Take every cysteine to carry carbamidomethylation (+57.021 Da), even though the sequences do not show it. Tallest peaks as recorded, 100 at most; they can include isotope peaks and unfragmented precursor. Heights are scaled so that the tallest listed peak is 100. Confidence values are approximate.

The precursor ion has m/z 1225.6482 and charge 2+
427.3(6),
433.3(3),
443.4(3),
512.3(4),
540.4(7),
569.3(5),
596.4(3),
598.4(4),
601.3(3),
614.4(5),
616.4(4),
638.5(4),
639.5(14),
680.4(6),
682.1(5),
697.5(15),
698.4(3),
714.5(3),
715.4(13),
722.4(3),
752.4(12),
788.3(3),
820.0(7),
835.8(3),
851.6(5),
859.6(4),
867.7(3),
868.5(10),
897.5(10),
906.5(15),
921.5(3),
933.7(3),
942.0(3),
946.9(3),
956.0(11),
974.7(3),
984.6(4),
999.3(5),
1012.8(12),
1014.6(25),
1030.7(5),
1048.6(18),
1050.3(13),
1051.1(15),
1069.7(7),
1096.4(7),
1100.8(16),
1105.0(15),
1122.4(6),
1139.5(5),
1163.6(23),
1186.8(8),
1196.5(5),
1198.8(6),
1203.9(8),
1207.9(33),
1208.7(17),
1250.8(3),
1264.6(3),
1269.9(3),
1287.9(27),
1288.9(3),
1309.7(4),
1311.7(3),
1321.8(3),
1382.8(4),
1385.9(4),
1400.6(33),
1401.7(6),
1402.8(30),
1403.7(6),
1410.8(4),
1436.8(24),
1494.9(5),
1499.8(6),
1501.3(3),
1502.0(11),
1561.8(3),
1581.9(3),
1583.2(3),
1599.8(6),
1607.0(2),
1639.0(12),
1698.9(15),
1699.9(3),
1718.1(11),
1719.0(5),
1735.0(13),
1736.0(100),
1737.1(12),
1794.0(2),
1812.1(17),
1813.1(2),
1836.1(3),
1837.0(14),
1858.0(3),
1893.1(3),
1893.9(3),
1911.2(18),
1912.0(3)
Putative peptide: NK[Label:13C(6)15N(2)]VTYTPHVDTGDYVIVINASK[Label:13C(6)15N(2)]
Estimated confidence: 0.99
PTMs: a heavy SILAC label on K2 and a heavy SILAC label on K22 | Precursor error: -0.2 ppm | Matched intensity: 63% | Bond coverage: 16 of 21 | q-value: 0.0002 | Organism: Staphylococcus aureus | Order not fixed by the main ion series: N1-K2, T4-Y5, N19-K22
Annotated peaks: y4 = 427.3, b4-H2O = 433.3, y5 = 540.4, b5-H2O = 596.4, b5 = 614.4, y6 = 639.5, b6-H2O = 697.5, b6 = 715.4, y7 = 752.4, y15++ = 820.0, y8 = 851.6, y16++ = 868.5, b16++ = 906.5, a8 = 921.5, b17++ = 956.0, b18++ = 1012.8, y9 = 1014.6, b9-H2O = 1030.7, b9 = 1048.6, y19++ = 1051.1, y20++ = 1100.8, b10 = 1163.6, y11 = 1186.8, b11 = 1264.6, y12 = 1287.9, y12 13C = 1288.9, b12 = 1321.8, y13 = 1402.8, y13 13C = 1403.7, b13 = 1436.8, y14 = 1502.0, b14-H2O = 1581.9, b14 = 1599.8, y15 = 1639.0, b15 = 1698.9, b15 13C = 1699.9, y16 = 1736.0, y16 13C = 1737.1, b16-H2O = 1794.0, b16 = 1812.1, b16 13C = 1813.1, y17 = 1837.0, b17-H2O = 1893.1, b17 = 1911.2, b17 13C = 1912.0

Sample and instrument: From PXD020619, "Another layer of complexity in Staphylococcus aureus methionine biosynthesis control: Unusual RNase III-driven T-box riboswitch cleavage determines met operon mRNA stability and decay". Sample: Staphylococcus aureus subsp. aureus str. Newman. The sample: strain: Newman; material: cells; medium: chemically defined medium without methionine; treatment: methionine addition after methionine deprivation; dose: 10 mM methionine. The peptides come from proteins digested with trypsin. Fragment tolerance: 0.5 m/z.